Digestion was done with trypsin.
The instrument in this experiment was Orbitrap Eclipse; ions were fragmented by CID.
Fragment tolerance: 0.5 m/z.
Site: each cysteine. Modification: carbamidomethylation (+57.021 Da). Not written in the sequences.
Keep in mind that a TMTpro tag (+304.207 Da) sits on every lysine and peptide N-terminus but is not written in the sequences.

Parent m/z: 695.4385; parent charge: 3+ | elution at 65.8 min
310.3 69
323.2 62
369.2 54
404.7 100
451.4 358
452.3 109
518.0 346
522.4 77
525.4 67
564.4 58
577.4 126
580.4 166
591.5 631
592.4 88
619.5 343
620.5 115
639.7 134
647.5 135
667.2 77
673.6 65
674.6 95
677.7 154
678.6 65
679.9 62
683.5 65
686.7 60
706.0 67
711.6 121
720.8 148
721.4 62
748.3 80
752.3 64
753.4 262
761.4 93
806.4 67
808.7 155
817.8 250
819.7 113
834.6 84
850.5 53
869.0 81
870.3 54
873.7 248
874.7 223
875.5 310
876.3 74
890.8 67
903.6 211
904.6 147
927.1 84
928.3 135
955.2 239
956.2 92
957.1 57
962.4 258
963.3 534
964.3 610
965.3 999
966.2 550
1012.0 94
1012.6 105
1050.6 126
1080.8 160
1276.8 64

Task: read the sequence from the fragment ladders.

The uncharged mass of the precursor at m/z 695.4385 (3+) is 2083.294 Da.

y ions, from the C-terminus, starting at water plus a proton (19.018):
y1 451.4: +432.4 = K(+304.21)
y2 580.4: +129.0 = E
y4 806.4: +226.0 = maybe E + P, or L/I + L/I; order not shown
y5 903.6: +97.2 = P
y6 1050.6: +147.0 = F
y8 1276.8: +226.2 = maybe E + P, or L/I + L/I; order not shown
Spacing between the final y ion and MH+: 807.5 = maybe A + K(+304.21), after taking off the terminal +304.21; order not shown

These steps get as far as (807.5 Da)(226.2 Da)FP(226.0 Da)EK, leaving the gaps open.

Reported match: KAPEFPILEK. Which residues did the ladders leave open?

[+304.2071]-K[+304.2071]A accounts for the 807.5 gap (calc. 807.546).
PE accounts for the 226.2 gap (calc. 226.095).
IL accounts for the 226.0 gap (calc. 226.168).
The peptide's calculated mass is 2083.286 Da.

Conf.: 98%
Fragment matches: 451.4 = y1 | 580.4 = y2 | 806.4 = y4 | 903.6 = y5 | 1050.6 = y6 | 1276.8 = y8 | 674.6 = y9 2+ | 369.2 = b1 2+ | 404.7 = b2 2+ | 518.0 = b4 2+ | 591.5 = b5 2+ | 753.4 = b8 2+ | 817.8 = b9 2+ | 808.7 = b2 or b9-H2O 2+ | 904.6 = y5 M+1